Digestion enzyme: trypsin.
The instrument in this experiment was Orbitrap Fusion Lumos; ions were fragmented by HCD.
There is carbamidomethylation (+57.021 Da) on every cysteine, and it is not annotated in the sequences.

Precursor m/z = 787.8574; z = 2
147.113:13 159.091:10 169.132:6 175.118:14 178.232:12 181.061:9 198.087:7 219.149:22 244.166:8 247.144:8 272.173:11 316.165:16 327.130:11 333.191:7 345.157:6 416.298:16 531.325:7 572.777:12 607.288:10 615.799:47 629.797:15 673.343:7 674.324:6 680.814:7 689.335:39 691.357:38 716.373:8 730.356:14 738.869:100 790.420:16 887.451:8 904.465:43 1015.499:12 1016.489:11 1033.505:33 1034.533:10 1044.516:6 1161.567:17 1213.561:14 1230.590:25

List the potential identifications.
VFS[Phospho]QENVCDRIK
Confidence in the match: 0.99

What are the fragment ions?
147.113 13 y1+
159.091 10 ?
169.132 6 ?
175.118 14 ?
178.232 12 ?
181.061 9 ?
198.087 7 ?
219.149 22 a2+
244.166 8 ?
247.144 8 b2+
272.173 11 ?
316.165 16 b3-H3PO4+
327.130 11 ?
333.191 7 ?
345.157 6 ?
416.298 16 y3+
531.325 7 y4+
572.777 12 y9-NH3++
607.288 10 ?
615.799 47 y10-H3PO4++
629.797 15 ?
673.343 7 y5-H2O+
674.324 6 y5-NH3+
680.814 7 ?
689.335 39 y11-H3PO4++
691.357 38 y5+
716.373 8 ?
730.356 14 ?
738.869 100 precursor-H3PO4++
790.420 16 y6+
887.451 8 ?
904.465 43 y7+
1015.499 12 y8-H2O+
1016.489 11 y8-NH3+
1033.505 33 y8+
1034.533 10 ?
1044.516 6 ?
1161.567 17 y9+
1213.561 14 ?
1230.590 25 y10-H3PO4+

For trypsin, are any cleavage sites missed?
1, located after R10.